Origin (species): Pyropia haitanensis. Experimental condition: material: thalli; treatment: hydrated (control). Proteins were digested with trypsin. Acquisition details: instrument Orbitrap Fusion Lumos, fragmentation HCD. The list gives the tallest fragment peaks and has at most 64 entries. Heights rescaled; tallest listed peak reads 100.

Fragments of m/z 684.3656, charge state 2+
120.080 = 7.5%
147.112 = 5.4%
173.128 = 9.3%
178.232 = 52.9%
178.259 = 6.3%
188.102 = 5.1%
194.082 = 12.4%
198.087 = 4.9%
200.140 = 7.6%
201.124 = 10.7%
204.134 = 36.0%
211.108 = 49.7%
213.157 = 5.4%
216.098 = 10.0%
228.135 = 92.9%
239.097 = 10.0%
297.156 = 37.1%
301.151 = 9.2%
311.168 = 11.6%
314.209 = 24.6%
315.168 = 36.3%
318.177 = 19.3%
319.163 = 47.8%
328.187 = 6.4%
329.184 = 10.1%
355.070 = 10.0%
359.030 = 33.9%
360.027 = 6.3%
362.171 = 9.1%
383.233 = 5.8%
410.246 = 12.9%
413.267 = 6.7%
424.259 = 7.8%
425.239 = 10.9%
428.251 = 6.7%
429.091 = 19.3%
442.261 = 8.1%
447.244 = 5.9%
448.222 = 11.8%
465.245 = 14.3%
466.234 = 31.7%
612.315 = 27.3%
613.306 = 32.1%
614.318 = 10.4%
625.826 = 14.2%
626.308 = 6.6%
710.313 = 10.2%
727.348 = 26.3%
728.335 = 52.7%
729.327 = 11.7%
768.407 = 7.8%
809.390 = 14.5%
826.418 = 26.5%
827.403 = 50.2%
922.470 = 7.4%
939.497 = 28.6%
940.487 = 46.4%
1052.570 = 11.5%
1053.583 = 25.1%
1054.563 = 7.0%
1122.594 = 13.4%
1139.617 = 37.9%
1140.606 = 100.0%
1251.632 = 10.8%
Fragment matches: 120.080 is imm F; 147.112 is y1; 173.128 is internal SL-CO; 198.087 is internal QS-H2O; 200.140 is a2; 201.124 is internal SL; 204.134 is y2; 211.108 is b2-NH3; 216.098 is internal QS; 228.135 is b2; 297.156 is b3-H2O; 301.151 is y3-H2O; 314.209 is internal SLL; 315.168 is b3; 319.163 is y3; 328.187 is internal LVD; 329.184 is internal QSL; 362.171 is internal VDF; 410.246 is b4-H2O; 428.251 is b4; 448.222 is y4-H2O; 466.234 is y4; 613.306 is y5; 625.826 is y11-H2O(2+); 626.308 is y11-NH3(2+); 710.313 is y6-H2O; 728.335 is y6; 809.390 is y7-H2O; 827.403 is y7; 922.470 is y8-H2O; 940.487 is y8; 1053.583 is y9; 1122.594 is y10-H2O; 1140.606 is y10; 1251.632 is y11-NH3
Peptide matches:
1. VQSLLVDFFN[Deamidated]GK: 0.90
Mods: deamidation on N10 | Chemical formula: C64H98N14O19 | Theoretical neutral mass: 1366.7133 Da | Stretches of unproven order: V1-Q2